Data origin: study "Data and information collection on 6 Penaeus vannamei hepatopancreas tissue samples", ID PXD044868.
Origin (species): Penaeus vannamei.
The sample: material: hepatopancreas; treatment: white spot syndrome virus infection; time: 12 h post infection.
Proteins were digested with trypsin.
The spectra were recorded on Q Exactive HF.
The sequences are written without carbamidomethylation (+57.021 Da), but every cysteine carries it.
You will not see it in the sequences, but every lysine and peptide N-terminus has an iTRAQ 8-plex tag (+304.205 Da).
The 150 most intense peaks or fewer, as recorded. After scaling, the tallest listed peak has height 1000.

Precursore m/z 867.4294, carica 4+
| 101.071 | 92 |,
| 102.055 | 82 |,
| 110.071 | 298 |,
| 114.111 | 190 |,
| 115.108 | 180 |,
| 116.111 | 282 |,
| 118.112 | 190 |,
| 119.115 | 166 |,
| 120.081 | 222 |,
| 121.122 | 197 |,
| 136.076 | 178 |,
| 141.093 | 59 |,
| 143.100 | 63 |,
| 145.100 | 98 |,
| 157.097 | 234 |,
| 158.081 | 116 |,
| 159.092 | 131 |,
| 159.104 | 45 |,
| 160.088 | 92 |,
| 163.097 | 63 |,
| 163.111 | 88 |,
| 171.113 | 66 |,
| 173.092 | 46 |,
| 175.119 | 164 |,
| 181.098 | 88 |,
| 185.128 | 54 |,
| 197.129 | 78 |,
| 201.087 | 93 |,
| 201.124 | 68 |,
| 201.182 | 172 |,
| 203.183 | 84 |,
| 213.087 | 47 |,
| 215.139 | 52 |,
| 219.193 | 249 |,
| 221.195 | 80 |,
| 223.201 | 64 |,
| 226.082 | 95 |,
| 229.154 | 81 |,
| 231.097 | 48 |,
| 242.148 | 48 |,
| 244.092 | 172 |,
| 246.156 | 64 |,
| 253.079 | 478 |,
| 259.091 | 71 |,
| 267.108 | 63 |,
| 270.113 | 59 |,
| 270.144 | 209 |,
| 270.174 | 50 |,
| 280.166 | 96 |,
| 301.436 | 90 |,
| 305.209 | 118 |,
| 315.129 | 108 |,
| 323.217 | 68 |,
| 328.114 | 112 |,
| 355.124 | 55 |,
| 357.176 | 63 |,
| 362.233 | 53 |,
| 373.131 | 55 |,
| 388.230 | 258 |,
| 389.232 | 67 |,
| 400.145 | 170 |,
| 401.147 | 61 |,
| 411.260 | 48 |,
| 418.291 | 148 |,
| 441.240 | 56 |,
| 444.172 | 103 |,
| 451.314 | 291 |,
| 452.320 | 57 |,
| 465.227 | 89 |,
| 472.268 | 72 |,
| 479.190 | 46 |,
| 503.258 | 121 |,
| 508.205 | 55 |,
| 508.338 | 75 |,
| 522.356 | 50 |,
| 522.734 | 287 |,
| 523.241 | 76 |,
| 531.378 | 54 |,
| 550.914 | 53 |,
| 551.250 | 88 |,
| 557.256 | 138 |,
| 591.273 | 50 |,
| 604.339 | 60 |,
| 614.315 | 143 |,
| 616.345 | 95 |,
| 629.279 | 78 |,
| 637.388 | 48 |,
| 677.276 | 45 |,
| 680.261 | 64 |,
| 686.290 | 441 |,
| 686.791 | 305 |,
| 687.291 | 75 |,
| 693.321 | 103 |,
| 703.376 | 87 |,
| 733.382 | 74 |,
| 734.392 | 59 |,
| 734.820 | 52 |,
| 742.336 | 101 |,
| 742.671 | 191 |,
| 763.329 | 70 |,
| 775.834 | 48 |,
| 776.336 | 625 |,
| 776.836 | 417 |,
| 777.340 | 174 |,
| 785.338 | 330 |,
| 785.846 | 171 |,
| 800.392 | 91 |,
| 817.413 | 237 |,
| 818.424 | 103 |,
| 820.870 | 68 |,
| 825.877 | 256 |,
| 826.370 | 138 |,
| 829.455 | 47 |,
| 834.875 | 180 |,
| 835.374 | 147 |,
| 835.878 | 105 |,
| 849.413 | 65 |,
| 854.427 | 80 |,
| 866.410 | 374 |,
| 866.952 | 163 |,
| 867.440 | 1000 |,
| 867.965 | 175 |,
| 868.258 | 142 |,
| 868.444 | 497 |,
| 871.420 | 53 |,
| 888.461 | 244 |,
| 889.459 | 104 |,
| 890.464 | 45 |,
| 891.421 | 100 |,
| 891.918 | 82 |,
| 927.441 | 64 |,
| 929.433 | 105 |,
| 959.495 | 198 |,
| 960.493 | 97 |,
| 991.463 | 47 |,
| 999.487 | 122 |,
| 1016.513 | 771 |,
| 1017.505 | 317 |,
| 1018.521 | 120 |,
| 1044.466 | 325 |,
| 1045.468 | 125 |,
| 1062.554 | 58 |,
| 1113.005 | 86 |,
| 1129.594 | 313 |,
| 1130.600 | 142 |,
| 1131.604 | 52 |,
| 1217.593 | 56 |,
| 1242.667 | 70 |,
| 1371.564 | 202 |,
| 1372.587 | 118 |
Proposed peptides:
1. GHDWEDPDDPTVIAENELIGAANSIDAAAR	90%
Molecular formula: C141[13C]7H228N41[15N]O54; Calculated mass: 3465.6591 Da; Explained intensity: 54%; Precursor neutral mass: 3465.688 Da; Stretches of unproven order: H2-D3, P7-D9, A14-E15, N16-E17
Explained peaks: 175.119 [y1+ +R]; 246.156 [y2+ +A]; 388.230 [y4+ +AA]; 503.258 [y5+ +D]; 616.345 [y6+ +I]; 703.376 [y7+ +S]; 817.413 [y8+ +N]; 888.461 [y9+ +A]; 959.495 [y10+ +A]; 1016.513 [y11+ +G]; 1129.594 [y12+ +I]; 1242.667 [y13+ +L]; 362.233 [b1+ +G]; 614.315 [b3+ +HD]; 800.392 [b4+ +W]; 929.433 [b5+ +E]; 465.227 [b5++]; 1044.466 [b6+ +D]; 522.734 [b6++]; 1371.564 [b9+ +PDD]; 686.290 [b9++]; 734.820 [b10++ +P]; 785.338 [b11++ +T]; 834.875 [b12++ +V]; 891.421 [b13++ +I]; 991.463 [b15++ +AE]; 1113.005 [b17++ +NE]; 871.420 [y9-NH3+]; 999.487 [y11-NH3+]; 677.276 [b9-H2O++]; 776.336 [b11-H2O++]; 825.877 [b12-H2O++]; 1217.593 [b19-NH3++]; 171.113 [IG internal]; 173.092 [AE-CO internal]; 185.128 [IA internal]; 201.087 [AE internal]; 201.124 [TV internal]; 213.087 [DP internal]; 226.082 [EN-H2O internal]; 242.148 [IGA internal]; 244.092 [EN internal]; 315.129 [AEN internal]; 328.114 [DPD internal]; 357.176 [NEL internal]; 411.260 [PTVI internal]; 444.172 [AENE internal]; 102.055 [immonium E]; 110.071 [immonium H]; 159.092 [immonium W]; 114.111 [reporter ion]; 115.108 [reporter ion]; 116.111 [reporter ion]; 118.112 [reporter ion]; 119.115 [reporter ion]; 121.122 [reporter ion]; 389.232 [y4+ isotope]; 686.791 [b9++ isotope]; 687.291 [b9++ 2nd isotope]; 776.836 [b11-H2O++ isotope]; 777.340 [b11-H2O++ 2nd isotope]; 785.846 [b11++ isotope]; 818.424 [y8+ isotope]; 835.374 [b12++ isotope]; 835.878 [b12++ 2nd isotope]; 889.459 [y9+ isotope]; 890.464 [y9+ 2nd isotope]; 891.918 [b13++ isotope]; 960.493 [y10+ isotope]; 1045.468 [b6+ isotope]; 1130.600 [y12+ isotope]; 1131.604 [y12+ 2nd isotope]